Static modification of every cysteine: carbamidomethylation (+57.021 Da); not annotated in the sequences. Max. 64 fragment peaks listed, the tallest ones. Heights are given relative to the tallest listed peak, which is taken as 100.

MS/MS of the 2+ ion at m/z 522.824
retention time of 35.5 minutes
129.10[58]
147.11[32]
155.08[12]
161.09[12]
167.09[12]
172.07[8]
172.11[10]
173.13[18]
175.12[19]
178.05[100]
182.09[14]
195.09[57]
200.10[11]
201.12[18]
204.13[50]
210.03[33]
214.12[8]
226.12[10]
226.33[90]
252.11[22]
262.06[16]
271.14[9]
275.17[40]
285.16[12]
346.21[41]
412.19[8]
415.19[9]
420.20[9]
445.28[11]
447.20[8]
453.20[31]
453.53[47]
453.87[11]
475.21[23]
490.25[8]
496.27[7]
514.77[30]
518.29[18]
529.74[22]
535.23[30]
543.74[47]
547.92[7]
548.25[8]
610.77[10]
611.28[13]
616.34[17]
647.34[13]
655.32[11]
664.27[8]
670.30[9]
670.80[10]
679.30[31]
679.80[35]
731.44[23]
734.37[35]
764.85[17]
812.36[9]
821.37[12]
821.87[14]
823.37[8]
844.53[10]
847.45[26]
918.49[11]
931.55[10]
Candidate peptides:
1. LSIGNITAKK, probability 90%
Modifications: none; Molecular formula: C46H85N13O14; Residues the ladder does not order: G4-K9
Ions assigned: y1-H2O (129.10), y1 (147.11), y7 (731.44), b2 (201.12), a2 (173.13), y8 (844.53), y9 (931.55)
Another precursor seems to contribute: HGGPADEERHVGDLGNVAAGK (4+, m/z 522.26): b2 (195.09), y2 (204.13), b3 (252.11), y3 (275.17), y4 (346.21), b5 (420.20), y5 (445.28), b6 (535.23), y7 (616.34), b7 (664.27)

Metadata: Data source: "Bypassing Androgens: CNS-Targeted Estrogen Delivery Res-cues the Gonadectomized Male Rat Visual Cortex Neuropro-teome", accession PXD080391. The specimen is from Rattus norvegicus. Visual cortex homogenized in 8 M urea, reduced, alkylated, trypsin digested, C18 cleanup; nanoLC on PepMap Neo C18 with Orbitrap Exploris 480, positive mode, DDA (90 min gradient) and DIA (60 min, variable 8 m/z windows). The sample: strain: Brown Norway; material: visual cortex. Proteolytic enzyme: trypsin. Analysis was carried out on Orbitrap Exploris 480.